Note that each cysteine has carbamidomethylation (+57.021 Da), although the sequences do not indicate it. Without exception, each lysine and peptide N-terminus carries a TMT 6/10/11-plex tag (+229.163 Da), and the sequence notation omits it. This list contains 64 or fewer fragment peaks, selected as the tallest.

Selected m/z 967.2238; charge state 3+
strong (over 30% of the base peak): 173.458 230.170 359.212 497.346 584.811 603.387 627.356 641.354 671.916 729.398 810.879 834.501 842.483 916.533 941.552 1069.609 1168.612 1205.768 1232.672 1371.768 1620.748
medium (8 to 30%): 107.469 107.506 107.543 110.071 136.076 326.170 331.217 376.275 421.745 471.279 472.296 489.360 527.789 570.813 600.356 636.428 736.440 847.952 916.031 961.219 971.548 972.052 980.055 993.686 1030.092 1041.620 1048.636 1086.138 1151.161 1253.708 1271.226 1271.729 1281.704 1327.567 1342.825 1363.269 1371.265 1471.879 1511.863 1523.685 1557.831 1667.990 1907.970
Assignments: 110.071 -> imm H, 136.076 -> imm Y, 230.170 -> intact tag, 326.170 -> int. PVE, 331.217 -> a1, 359.212 -> b1, 376.275 -> y1, 472.296 -> b2, 489.360 -> y2, 497.346 -> y4(2+), 600.356 -> b3, 603.387 -> y6(2+), 636.428 -> y3, 671.916 -> y7(2+), 729.398 -> b4, 736.440 -> y8(2+), 834.501 -> y10(2+), 842.483 -> b5, 847.952 -> b12(2+), 916.031 -> y11(2+), 916.533 -> y11(2+) M+1, 941.552 -> b6, 961.219 -> parent-18(3+), 971.548 -> y12-17(2+), 972.052 -> y12-17(2+) M+1, 980.055 -> y12(2+), 993.686 -> y4, 1041.620 -> a7, 1069.609 -> b7, 1086.138 -> y14(2+), 1205.768 -> y6, 1232.672 -> b8, 1271.226 -> y17(2+), 1271.729 -> y17(2+) M+1, 1342.825 -> y7, 1471.879 -> y8, 1557.831 -> b11, 1667.990 -> y10
Interpretation: ELQELVQYPVEHPDKFLK
Conf.: 99%
Modifications: only the fixed ones; Formula: C127[13C]12H218N27[15N]3O36; Error: +1.1 ppm; Explained intensity: 67%; Cleavages seen: 15 of 17; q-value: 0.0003; Protein match: Transitional endoplasmic reticulum ATPase (VCP, P55072); Protein positions: 488-505; Neutral mass: 2898.650 Da

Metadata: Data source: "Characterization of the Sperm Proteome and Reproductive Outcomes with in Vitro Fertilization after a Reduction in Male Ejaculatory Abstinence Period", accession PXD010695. The sample comes from Homo sapiens. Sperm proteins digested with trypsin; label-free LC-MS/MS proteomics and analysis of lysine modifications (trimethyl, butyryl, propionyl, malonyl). The sample: material: sperm from semen; clinical group: normal. The peptides come from proteins digested with trypsin. Data were collected with HCD fragmentation on Orbitrap Fusion.